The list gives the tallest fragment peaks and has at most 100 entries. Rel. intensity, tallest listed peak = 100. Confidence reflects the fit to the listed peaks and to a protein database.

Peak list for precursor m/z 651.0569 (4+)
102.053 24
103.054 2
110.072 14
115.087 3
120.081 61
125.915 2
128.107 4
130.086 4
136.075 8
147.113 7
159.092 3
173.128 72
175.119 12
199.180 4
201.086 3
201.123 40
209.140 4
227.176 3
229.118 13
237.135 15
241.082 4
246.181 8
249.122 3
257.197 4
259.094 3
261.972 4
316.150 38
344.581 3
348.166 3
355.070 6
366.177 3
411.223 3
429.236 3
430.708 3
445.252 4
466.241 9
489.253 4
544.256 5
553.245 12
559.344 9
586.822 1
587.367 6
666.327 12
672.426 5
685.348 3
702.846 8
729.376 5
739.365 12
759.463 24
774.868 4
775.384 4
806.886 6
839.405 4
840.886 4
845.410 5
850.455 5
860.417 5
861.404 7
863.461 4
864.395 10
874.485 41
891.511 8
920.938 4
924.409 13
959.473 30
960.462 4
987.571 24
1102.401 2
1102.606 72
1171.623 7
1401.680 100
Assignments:
b12: 1401.68
F immonium: 120.08
b8: 959.47
b2: 237.14
H immonium: 110.07
y7: 924.41
y5: 666.33
y4: 553.25
y2: 246.18
y1: 147.11
b10: 1171.62
b7: 860.42
a2: 209.14
b13++: 774.87
b14++: 839.41
y1-NH3: 130.09
b3: 366.18
b7++: 430.71
b3-H2O: 348.17
Proposed sequence: HVEPLM[+15.9949]HVIVDDFEEEIM[+15.9949]C[+57.0215]VK (confidence 99%)
Molecular formula: C113H177N27O37S3; Calculated monoisotopic mass: 2600.1961 Da; Mass error: +0.9 ppm; Intensity explained: 36%; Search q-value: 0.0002; Source protein: Male fertility factor kl5 (kl-5, Q5LJN5); Location: 543-563; Protein's organism: Drosophila melanogaster; Order taken from the database: H1-V2, P4-H7, I9-V10, M18-C19
Probable second peptide in the scan: SLDLDSIIAEVK, charge 2, m/z 651.86; its peaks: b2 201.12, b3 316.15, b4 429.24, b5 544.26, y5 559.34, y6 672.43, y7 759.46, y8 874.49, y9 987.57

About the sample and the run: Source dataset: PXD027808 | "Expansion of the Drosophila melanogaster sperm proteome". organism=Drosophila melanogaster. Sample conditions: strain: w1118; material: sperm from seminal vesicles; time: 7 days old; medium: cornmeal medium. The sample was digested using trypsin. Which instrument? Q Exactive.